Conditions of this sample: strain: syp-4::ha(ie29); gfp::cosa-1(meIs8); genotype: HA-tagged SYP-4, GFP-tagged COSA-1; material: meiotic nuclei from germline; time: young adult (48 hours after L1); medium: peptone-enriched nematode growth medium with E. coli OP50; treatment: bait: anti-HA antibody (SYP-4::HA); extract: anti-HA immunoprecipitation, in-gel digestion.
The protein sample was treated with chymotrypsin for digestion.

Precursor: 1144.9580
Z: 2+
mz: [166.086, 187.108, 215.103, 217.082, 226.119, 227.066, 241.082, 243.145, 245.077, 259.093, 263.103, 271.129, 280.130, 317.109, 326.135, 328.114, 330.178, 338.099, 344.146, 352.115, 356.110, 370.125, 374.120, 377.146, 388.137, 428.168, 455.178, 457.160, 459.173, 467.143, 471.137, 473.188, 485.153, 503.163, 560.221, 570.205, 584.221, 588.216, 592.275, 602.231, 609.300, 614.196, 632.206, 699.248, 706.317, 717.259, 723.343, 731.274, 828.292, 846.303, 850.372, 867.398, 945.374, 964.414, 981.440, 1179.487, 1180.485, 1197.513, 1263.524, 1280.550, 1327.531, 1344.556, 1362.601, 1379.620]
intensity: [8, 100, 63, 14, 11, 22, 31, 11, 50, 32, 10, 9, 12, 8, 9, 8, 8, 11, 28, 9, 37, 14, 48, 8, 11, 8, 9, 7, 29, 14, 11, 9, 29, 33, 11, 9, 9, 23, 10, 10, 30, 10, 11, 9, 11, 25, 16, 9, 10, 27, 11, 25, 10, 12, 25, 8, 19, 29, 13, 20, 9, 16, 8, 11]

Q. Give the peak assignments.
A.
m/z 166.086: y1
m/z 280.130: y2
m/z 609.300: y5
m/z 723.343: y6
m/z 867.398: y8
m/z 981.440: y9
m/z 1197.513: y11
m/z 1344.556: y12
m/z 215.103: b2
m/z 344.146: b3
m/z 459.173: b4
m/z 588.216: b5
m/z 717.259: b6
m/z 846.303: b7
m/z 945.374: b8
m/z 263.103: y2-NH3
m/z 377.146: y3-NH3
m/z 592.275: y5-NH3
m/z 706.317: y6-NH3
m/z 850.372: y8-NH3
m/z 964.414: y9-NH3
m/z 1180.485: y11-NH3
m/z 1280.550: y12-CH4SO
m/z 1327.531: y12-NH3
m/z 1379.620: y13-CH4SO
m/z 326.135: b3-H2O
m/z 570.205: b5-H2O
m/z 699.248: b6-H2O
m/z 828.292: b7-H2O
m/z 187.108: a2
m/z 560.221: a5
m/z 217.082: int(SE)
m/z 227.066: int(ED-H2O)
m/z 241.082: int(EE-H2O)
m/z 243.145: int(NK)
m/z 245.077: int(ED)
m/z 259.093: int(EE)
m/z 330.178: int(SNK)
m/z 356.110: int(EDE-H2O)
m/z 370.125: int(EEE-H2O)
m/z 374.120: int(EDE)
m/z 388.137: int(EEE)
m/z 473.188: int(VEDE)
m/z 503.163: int(EDEE)

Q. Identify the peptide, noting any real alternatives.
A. DVEDEEEVM[Oxidation]SENGSNKSNNF
Confidence in the match: 99%